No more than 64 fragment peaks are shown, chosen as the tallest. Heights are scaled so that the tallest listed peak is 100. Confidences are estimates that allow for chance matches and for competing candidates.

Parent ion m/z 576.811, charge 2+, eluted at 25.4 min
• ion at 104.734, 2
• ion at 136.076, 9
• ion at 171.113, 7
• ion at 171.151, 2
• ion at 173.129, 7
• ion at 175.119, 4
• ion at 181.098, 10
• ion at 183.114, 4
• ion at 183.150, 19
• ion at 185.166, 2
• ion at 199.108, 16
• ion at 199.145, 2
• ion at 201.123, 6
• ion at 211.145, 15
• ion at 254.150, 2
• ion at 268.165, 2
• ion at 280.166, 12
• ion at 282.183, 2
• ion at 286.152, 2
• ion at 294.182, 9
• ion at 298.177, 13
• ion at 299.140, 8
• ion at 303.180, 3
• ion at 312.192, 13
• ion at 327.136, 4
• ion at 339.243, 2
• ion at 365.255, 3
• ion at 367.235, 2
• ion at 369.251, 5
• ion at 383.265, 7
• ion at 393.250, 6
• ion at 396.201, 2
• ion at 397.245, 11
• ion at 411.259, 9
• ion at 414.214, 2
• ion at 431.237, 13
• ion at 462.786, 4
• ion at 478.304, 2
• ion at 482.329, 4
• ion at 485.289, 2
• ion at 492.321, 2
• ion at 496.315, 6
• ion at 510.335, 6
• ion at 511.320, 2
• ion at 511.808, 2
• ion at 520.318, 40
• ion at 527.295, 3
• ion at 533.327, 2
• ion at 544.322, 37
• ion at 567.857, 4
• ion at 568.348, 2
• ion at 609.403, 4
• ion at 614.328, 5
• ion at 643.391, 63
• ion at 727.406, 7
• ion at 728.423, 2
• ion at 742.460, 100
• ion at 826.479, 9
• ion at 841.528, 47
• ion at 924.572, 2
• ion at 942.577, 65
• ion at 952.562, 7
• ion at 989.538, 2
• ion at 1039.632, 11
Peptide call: YYVIEVNPR
Confidence in the match: 90%
Modifications: none | Chemical formula: C54H81N13O15 | Calculated monoisotopic mass: 1151.5975 Da | Share of listed intensity explained: 7% | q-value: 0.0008 | Neutral mass: 1151.607 Da | Residues the ladder does not order: V6-P8
Assigned peaks:
• ion at 104.734, 2 unknown
• ion at 136.076, 9 immonium Y
• ion at 171.113, 7 unknown
• ion at 171.151, 2 unknown
• ion at 173.129, 7 unknown
• ion at 175.119, 4 y1
• ion at 181.098, 10 unknown
• ion at 183.114, 4 unknown
• ion at 183.150, 19 unknown
• ion at 185.166, 2 unknown
• ion at 199.108, 16 unknown
• ion at 199.145, 2 unknown
• ion at 201.123, 6 unknown
• ion at 211.145, 15 unknown
• ion at 254.150, 2 unknown
• ion at 268.165, 2 unknown
• ion at 280.166, 12 unknown
• ion at 282.183, 2 unknown
• ion at 286.152, 2 unknown
• ion at 294.182, 9 unknown
• ion at 298.177, 13 unknown
• ion at 299.140, 8 a2
• ion at 303.180, 3 unknown
• ion at 312.192, 13 unknown
• ion at 327.136, 4 b2
• ion at 339.243, 2 unknown
• ion at 365.255, 3 unknown
• ion at 367.235, 2 unknown
• ion at 369.251, 5 unknown
• ion at 383.265, 7 unknown
• ion at 393.250, 6 unknown
• ion at 396.201, 2 unknown
• ion at 397.245, 11 unknown
• ion at 411.259, 9 unknown
• ion at 414.214, 2 unknown
• ion at 431.237, 13 unknown
• ion at 462.786, 4 unknown
• ion at 478.304, 2 unknown
• ion at 482.329, 4 unknown
• ion at 485.289, 2 y4
• ion at 492.321, 2 unknown
• ion at 496.315, 6 unknown
• ion at 510.335, 6 unknown
• ion at 511.320, 2 unknown
• ion at 511.808, 2 unknown
• ion at 520.318, 40 unknown
• ion at 527.295, 3 unknown
• ion at 533.327, 2 unknown
• ion at 544.322, 37 unknown
• ion at 567.857, 4 unknown
• ion at 568.348, 2 unknown
• ion at 609.403, 4 unknown
• ion at 614.328, 5 y5
• ion at 643.391, 63 unknown
• ion at 727.406, 7 y6
• ion at 728.423, 2 unknown
• ion at 742.460, 100 unknown
• ion at 826.479, 9 y7
• ion at 841.528, 47 unknown
• ion at 924.572, 2 unknown
• ion at 942.577, 65 unknown
• ion at 952.562, 7 unknown
• ion at 989.538, 2 y8
• ion at 1039.632, 11 unknown
Probably mixed in: LPTVVVIQQR [z=2] - b2 211.145, y2 303.180, b3 312.192, b4 411.259, y3 431.237, y4 544.322, y5 643.391, y6 742.460, y7 841.528, y8 942.577, y9 1039.632

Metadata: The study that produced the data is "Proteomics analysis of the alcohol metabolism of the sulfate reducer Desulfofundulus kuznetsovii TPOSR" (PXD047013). Source organism: Desulfofundulus sp. TPOSR. Experimental condition: strain: TPOSR (DSM 110707); genome: GCF_011393055.1; material: cells; treatment: lactate (20 mM) as electron donor; time: mid-exponential phase. Peptides were generated by digestion with trypsin. Instrument: Orbitrap Exploris 480; fragmentation: HCD.